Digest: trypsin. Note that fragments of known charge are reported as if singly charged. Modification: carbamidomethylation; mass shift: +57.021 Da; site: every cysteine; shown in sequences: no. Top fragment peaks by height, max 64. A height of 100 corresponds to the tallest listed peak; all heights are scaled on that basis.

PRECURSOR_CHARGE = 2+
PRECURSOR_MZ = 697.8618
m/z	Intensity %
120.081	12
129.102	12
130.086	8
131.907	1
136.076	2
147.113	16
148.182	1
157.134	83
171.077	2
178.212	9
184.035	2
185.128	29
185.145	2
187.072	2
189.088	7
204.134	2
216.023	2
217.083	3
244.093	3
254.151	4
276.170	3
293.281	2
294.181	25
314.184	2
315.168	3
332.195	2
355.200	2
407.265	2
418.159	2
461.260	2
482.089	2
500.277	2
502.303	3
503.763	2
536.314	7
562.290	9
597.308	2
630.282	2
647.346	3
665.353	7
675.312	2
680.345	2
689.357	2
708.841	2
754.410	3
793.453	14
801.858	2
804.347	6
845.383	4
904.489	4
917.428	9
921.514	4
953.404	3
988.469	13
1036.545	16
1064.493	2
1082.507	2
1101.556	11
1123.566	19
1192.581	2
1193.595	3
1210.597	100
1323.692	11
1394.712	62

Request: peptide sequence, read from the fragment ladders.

The precursor appears at m/z 697.8618 with charge 2+; its neutral mass is 1393.709 Da.

The y series goes from the C-terminus, and its starting value is water plus a proton (19.018):
y1 147.113: +128.095 = K
y2 294.181: +147.068 = F
y3 407.265: +113.084 = L/I
y4 536.314: +129.049 = E
y5 665.353: +129.039 = E
y6 793.453: +128.100 = K
y7 921.514: +128.061 = Q
y8 1036.545: +115.031 = D
y9 1123.566: +87.021 = S
y10 1210.597: +87.031 = S
y11 1323.692: +113.095 = L/I
The gap from the last y ion to the whole peptide (MH+) is 71.02, which corresponds to A

The b-ion series, read from the N-terminus, with a start of 1.007 (one proton):
b2 185.128: +184.121 = a gap consistent with A + L/I
b? 988.469: +803.341 = a gap (residues unknown)
b? 1101.556: +113.087 = L/I
MH+ - H2O - last b ion: 275.15 = a gap consistent with F + K, or K + M(+15.99)

Spectrum assigned to ALSSDQKEEIFK (calc. 1393.709 Da). These steps cannot tell L from I.

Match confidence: high
Ions assigned: 147.113 is y1, 294.181 is y2, 407.265 is y3, 536.314 is y4, 665.353 is y5, 793.453 is y6, 921.514 is y7, 461.260 is y7^2, 1036.545 is y8, 1123.566 is y9, 562.290 is y9^2, 1210.597 is y10, 1323.692 is y11, 185.128 is b2, 988.469 is b9, 1101.556 is b10, 129.102 is y1-H2O, 130.086 is y1-NH3, 647.346 is y5-H2O, 904.489 is y7-NH3, 1192.581 is y10-H2O, 1193.595 is y10-NH3, 254.151 is b3-H2O, 157.134 is a2, 689.357 is precursor-NH3^2, 244.093 is internal DQ, 418.159 is internal SSDQ, 500.277 is internal KEEI, 120.081 is imm. F